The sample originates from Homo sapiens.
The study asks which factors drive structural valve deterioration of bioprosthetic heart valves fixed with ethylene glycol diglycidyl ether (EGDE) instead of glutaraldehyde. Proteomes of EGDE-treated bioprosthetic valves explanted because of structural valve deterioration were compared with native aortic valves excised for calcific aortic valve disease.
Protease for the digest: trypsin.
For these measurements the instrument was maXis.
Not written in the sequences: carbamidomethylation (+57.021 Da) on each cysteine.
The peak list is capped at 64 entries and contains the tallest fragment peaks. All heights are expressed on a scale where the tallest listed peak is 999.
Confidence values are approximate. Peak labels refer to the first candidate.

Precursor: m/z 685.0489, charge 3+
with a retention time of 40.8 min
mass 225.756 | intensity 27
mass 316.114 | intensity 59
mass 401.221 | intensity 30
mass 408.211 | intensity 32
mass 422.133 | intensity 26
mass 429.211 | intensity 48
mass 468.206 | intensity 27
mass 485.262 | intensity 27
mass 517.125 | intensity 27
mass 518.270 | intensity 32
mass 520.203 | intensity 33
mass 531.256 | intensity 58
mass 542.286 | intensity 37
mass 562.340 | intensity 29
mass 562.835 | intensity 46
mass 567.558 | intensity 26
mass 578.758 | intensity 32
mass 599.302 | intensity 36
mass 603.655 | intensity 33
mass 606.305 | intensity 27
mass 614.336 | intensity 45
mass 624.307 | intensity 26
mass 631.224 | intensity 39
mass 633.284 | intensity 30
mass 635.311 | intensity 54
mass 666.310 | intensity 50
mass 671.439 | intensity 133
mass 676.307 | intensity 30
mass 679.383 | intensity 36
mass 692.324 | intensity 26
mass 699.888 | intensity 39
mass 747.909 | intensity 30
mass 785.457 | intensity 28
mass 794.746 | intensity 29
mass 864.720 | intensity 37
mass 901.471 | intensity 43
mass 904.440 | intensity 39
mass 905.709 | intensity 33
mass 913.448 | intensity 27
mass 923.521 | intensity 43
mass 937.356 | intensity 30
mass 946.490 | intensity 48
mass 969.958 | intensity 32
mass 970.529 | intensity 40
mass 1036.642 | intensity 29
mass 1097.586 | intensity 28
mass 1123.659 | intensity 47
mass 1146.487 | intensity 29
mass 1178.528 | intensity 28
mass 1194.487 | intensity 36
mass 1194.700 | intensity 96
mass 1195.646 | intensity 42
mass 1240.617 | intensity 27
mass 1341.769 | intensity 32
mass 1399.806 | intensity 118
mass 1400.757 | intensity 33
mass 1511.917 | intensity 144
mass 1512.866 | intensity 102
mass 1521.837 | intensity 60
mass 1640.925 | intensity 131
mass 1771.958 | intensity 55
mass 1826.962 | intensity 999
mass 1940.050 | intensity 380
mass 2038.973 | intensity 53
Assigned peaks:
ion	m/z
y6	671.439
y8	923.521
y10	1123.659
y11	1194.700
y12	1341.769
y13^2	699.888
y15	1640.925
y17	1826.962
y18	1940.050
y18^2	970.529
b5	542.286
y14-NH3^2	747.909
prec-NH3^3	679.383
GEE internal	316.114
Best match: ILGEELGFASLHDLQLLGK (prob. 99%)
PTMs: none | Formula: C94H153N23O28 | Theoretical neutral mass: 2052.1255 Da | Share of listed intensity explained: 51% | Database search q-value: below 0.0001 | Source protein: Apolipoprotein B-100 (APOB, P04114) | Protein positions: 779-797 | Species: Homo sapiens